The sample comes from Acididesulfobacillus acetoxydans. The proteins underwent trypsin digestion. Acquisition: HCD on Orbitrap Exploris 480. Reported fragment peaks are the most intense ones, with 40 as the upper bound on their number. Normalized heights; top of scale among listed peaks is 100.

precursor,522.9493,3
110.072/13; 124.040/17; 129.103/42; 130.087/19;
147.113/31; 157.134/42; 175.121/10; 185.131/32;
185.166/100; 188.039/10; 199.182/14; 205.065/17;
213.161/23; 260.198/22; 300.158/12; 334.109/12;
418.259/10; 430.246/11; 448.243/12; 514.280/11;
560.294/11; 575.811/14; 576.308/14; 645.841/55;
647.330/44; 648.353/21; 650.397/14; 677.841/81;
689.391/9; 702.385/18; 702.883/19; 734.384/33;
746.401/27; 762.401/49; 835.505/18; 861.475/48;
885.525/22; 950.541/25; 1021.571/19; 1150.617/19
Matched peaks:
129.103  y1-18
130.087  y1-17
147.113  y1
185.166  a2
205.065  int. GM[+15.9949]
213.161  b2
260.198  y2
334.109  int. GM[+15.9949]E
418.259  y7^2+
575.811  y10^2+
576.308  y10^2+ 13C
645.841  y12-64^2+
650.397  y5
677.841  y12^2+
702.385  y13-64^2+
702.883  y13-64^2+ 13C
734.384  y13^2+
835.505  y7
950.541  y8
1021.571  y9
1150.617  y10
First choice: VLGM[+15.9949]EADGKYQVIK, confident
Precursor mass error: +8.8 ppm
Intensity explained: 59%
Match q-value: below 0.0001
Protein match: Elongation factor G (DEACI_2069, A0A8S0VWZ4)
Residues: 607-620
Taxon: Acididesulfobacillus acetoxydans
Observed mass: 1565.826 Da
Residues the ladder does not order: G3-M4, G8-K9, Y10-V12
Apparently also in the isolation window: ADIVSHFTR [z=2] - y1 175.121, b3 300.158, y4 560.294, y5 647.330, y6 746.401